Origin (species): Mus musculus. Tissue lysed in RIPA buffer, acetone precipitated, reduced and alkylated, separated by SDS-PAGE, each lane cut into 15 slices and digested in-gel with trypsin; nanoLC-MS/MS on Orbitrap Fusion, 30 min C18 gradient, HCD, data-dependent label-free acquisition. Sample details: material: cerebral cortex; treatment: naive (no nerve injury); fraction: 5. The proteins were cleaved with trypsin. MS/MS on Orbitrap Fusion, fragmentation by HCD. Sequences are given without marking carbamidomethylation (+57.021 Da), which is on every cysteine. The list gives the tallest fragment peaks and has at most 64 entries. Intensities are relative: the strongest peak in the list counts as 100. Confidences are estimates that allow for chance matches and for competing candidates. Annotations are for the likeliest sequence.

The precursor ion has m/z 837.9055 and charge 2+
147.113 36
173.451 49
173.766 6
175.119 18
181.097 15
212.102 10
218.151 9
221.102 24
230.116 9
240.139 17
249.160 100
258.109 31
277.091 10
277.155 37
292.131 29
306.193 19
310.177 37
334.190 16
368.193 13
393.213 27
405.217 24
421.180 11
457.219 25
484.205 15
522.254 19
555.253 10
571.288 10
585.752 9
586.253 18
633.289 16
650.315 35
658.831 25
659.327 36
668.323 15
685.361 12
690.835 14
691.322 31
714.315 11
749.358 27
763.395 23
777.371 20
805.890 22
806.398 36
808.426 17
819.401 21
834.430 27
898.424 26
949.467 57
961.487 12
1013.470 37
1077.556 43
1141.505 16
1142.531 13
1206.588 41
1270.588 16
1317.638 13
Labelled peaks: 147.113 [y1], 249.160 [a2], 277.155 [b2], 310.177 [y2], 393.213 [y3-CH4SO], 405.217 [b3], 457.219 [y3], 522.254 [y4-CH4SO], 571.288 [y9^2], 586.253 [y4], 650.315 [y5-CH4SO], 690.835 [y11-H2O^2], 691.322 [y11-NH3^2], 714.315 [y5], 763.395 [y6-CH4SO], 777.371 [b6], 898.424 [y7], 949.467 [y8-CH4SO], 961.487 [b8], 1013.470 [y8], 1077.556 [y9-CH4SO], 1270.588 [y10]
Candidate sequences:
1) LYQEKDALQEM[+15.9949]YK | almost certain, 99%
Mods: oxidation on M11
Precursor mass error: -0.4 ppm
Intensity explained: 50%
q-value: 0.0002
Protein match: 1-acyl-sn-glycerol-3-phosphate acyltransferase gamma (Agpat3, Q9D517)